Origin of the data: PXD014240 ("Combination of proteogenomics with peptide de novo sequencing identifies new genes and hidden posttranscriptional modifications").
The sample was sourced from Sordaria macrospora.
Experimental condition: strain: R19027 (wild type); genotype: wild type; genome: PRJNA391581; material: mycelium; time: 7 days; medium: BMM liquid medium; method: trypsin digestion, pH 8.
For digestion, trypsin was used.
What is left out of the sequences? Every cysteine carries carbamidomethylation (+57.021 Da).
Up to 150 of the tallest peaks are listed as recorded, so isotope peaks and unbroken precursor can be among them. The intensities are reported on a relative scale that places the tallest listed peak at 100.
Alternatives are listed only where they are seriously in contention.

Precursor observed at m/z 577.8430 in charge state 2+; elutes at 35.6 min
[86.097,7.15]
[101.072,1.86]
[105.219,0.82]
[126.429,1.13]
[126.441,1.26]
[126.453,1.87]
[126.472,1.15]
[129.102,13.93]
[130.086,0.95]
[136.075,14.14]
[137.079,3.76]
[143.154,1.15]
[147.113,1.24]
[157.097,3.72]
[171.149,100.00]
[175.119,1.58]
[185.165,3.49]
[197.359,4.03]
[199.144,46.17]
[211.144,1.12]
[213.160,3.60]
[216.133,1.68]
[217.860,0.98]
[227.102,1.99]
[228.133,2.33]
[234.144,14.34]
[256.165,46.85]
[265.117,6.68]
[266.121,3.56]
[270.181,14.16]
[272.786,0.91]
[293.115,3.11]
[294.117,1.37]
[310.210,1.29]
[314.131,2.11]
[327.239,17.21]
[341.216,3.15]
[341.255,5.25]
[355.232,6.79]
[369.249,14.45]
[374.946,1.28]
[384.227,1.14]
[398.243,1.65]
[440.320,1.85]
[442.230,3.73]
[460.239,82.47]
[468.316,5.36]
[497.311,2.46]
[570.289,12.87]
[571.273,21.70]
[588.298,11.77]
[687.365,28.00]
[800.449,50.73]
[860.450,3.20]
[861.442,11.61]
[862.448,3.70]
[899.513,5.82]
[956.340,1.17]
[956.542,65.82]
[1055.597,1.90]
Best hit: VVGVLVQPESK
Match probability: 99%
PTMs: none
Explained intensity: 87%
Protein match: Transmembrane 9 superfamily member (SMACR_03025, A0A8S8ZL13)
Observed mass: 1153.671 Da
Peak identities:
86.097,Imm-L/I
101.072,Imm-Q
129.102,y1-H2O+
130.086,y1-NH3+
147.113,y1+
157.097,internal-VG
171.149,a2+
185.165,internal-VL-CO
199.144,b2+
213.160,internal-VL
216.133,y2-H2O+
227.102,internal-PE
228.133,internal-VQ
234.144,y2+
256.165,b3+
270.181,internal-GVL
327.239,a4+
341.216,internal-LVQ
355.232,b4+
369.249,internal-VGVL
440.320,a5+
442.230,y4-H2O+
460.239,y4+
468.316,b5+
570.289,y5-H2O+
571.273,y5-NH3+
588.298,y5+
687.365,y6+
800.449,y7+
899.513,y8+
956.542,y9+